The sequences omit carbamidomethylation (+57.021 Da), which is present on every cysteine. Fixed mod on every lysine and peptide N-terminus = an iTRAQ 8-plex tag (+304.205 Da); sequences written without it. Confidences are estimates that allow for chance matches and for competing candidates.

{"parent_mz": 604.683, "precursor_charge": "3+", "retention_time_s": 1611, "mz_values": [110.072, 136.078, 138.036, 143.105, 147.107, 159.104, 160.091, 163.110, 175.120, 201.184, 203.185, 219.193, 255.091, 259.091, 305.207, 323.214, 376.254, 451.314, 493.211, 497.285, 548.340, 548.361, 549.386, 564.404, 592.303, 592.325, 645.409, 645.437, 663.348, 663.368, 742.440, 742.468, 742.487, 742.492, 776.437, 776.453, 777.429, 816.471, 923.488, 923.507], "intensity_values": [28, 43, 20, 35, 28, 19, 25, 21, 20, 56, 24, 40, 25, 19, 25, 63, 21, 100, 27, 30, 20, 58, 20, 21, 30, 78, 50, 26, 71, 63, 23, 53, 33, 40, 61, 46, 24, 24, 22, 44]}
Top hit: TADAIFFPPPK (firm)
PTMs: only the fixed ones; Share of listed intensity explained: 36%; Bond coverage: 8 of 10; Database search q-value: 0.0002; Order not shown by the fragments: T1-D3
Fragment ions: y3++ = 323.214; y1 = 451.314; y2 = 548.361; b3 = 592.325; y3 = 645.437; b4 = 663.368; y4 = 742.468; b5 = 776.453; b6 = 923.507

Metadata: The sample is from Arachis hypogaea. Conditions of this sample: run type: fraction series; material: shell; extract: high-pH reversed-phase peptide fraction; itraq channels: mixed treatment conditions. Peptides were produced with trypsin as the protease. Instrument used: TripleTOF 5600.